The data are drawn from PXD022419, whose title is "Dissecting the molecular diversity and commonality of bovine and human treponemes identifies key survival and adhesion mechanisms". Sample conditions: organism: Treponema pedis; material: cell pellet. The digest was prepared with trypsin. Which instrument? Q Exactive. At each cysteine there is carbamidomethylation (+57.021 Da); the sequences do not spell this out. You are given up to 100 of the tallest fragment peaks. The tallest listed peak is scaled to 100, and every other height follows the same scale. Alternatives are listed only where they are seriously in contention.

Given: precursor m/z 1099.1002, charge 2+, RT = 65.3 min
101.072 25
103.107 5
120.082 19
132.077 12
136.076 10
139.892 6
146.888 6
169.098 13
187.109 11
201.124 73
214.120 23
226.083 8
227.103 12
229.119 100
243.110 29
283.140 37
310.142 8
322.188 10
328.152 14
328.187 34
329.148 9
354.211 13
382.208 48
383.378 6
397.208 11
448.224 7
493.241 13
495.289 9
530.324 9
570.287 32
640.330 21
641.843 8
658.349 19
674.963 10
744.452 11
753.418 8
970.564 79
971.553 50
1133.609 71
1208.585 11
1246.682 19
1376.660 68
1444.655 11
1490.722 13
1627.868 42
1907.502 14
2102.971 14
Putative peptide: DLVNQPANVIYPETLAQIAK, 0.90
Elemental formula: C99H161N25O31 | Share of listed intensity explained: 64% | Source protein: Probable cytosol aminopeptidase (pepA, S5ZYP5) | Position in protein: 164-183 | Measured neutral mass: 2196.186 Da | Residues whose order the peaks leave open: D1-L2, N4-Q5, P6-V9, P12-E13, T14-L15, A16-K20
Ions assigned: y5 at 530.324, y7 at 744.452, y9 at 970.564, y10 at 1133.609, y11 at 1246.682, y15 at 1627.868, b2 at 229.119, b3 at 328.187, b5 at 570.287, a2 at 201.124, internal PA at 169.098, internal PE at 227.103, internal NQ at 243.110, internal PAN at 283.140, internal PANV at 382.208, internal PANVI at 495.289, internal PETLAQ at 640.330, internal PANVIY at 658.349, imm. Q at 101.072, imm. Y at 136.076